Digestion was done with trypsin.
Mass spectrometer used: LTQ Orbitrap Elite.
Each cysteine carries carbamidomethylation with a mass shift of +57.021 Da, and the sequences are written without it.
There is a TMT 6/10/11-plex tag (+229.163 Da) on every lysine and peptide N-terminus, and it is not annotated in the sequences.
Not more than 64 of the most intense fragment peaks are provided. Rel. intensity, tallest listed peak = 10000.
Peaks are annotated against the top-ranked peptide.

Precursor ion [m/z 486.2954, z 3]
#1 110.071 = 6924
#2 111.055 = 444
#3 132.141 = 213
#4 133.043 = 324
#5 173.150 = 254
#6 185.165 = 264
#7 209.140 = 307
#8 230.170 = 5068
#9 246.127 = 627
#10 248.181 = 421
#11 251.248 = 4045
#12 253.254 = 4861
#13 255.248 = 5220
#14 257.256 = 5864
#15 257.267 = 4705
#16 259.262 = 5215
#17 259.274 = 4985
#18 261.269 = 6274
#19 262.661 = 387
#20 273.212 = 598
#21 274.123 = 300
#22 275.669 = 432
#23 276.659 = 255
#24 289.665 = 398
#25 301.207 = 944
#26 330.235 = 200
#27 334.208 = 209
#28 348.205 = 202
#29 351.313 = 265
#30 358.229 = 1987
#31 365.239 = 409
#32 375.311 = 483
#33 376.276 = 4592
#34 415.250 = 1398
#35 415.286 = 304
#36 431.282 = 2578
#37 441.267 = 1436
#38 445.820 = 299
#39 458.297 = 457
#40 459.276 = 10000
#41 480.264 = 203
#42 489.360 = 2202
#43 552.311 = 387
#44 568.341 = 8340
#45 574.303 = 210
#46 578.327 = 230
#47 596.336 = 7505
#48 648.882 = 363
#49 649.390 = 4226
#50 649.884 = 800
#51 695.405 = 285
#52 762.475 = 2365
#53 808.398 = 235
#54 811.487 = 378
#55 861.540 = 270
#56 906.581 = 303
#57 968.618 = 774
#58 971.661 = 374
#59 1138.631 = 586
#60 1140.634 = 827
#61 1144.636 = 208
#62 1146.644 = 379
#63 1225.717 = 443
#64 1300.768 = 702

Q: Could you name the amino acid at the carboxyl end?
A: K = lysine.

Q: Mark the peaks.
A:
376.276  y(1) +K
489.360  y(2) +I
649.390  y(3) +C
762.475  y(4) +L
861.540  y(5) +V
301.207  b(1) +A
358.229  b(2) +G
459.276  b(3) +T
596.336  b(4) +H
695.405  b(5) +V
348.205  b(5)(2+)
441.267  b(3)-H2O
578.327  b(4)-H2O
289.665  b(4)-H2O(2+)
273.212  a(1)
330.235  a(2)
568.341  a(4)
246.127  int(LC-CO)
274.123  int(LC)
110.071  imm H
133.043  imm C(cam)
230.170  cleaved tag

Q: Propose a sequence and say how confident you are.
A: AGTHVLCIK (confidence 99%)

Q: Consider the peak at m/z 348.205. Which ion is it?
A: m/z 348.205 is identified as b(5)(2+), representing the first 5 residues (AGTHV), charge 2+.

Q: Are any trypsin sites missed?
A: None.